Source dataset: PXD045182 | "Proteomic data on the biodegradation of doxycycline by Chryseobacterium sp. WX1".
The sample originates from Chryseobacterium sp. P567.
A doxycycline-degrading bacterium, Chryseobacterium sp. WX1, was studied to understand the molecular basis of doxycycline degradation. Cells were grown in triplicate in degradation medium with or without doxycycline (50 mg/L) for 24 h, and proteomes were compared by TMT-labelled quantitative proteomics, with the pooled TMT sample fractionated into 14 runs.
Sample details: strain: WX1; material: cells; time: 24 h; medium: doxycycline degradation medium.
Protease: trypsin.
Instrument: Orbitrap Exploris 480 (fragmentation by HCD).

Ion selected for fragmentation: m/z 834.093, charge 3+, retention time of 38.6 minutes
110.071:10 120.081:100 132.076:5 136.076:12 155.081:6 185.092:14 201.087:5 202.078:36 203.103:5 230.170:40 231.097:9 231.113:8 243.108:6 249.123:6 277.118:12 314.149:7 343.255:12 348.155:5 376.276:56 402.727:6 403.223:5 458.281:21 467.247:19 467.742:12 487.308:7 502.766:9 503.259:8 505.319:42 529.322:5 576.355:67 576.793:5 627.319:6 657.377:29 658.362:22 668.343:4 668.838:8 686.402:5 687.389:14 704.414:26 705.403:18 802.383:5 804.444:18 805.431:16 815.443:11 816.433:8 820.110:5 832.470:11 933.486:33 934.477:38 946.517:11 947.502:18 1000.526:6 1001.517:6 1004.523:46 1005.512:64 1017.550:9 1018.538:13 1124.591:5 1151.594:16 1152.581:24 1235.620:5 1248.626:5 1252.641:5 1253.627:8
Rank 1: [TMT6plex]-IN[Deamidated]AEFEAFTTEANQQAEK[TMT6plex] (prob. 0.99)
Modifications: a TMT 6/10/11-plex tag on the N-terminus, deamidation on N2 and a TMT 6/10/11-plex tag on K18
Chemical formula: C104[13C]8H172N24[15N]2O38
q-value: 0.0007
Residues the ladder does not order: T10-E11
Ions assigned: immonium F at 120.081; int(TT-H2O) at 185.092; int(AE) at 201.087; int(TT) at 203.103; cleaved tag at 230.170; int(TE) at 231.097; int(FT-H2O) at 231.113; int(NQ) at 243.108; int(FT) at 249.123; int(EF) at 277.118; int(ANQ) at 314.149; b1+ at 343.255; int(AEF) at 348.155; y1+ at 376.276; b2+ at 458.281; y2-H2O+ at 487.308; y2+ at 505.319; b3+ at 529.322; y3+ at 576.355; b4+ at 658.362; y4-H2O+ at 686.402; y4-NH3+ at 687.389; y4+ at 704.414; b5+ at 805.431; y5-NH3+ at 815.443; y5+ at 832.470; b6+ at 934.477; y6+ at 946.517; y7-NH3+ at 1000.526; b7+ at 1005.512; y7+ at 1017.550; a8+ at 1124.591; b8+ at 1152.581; b9-H2O+ at 1235.620; b9+ at 1253.627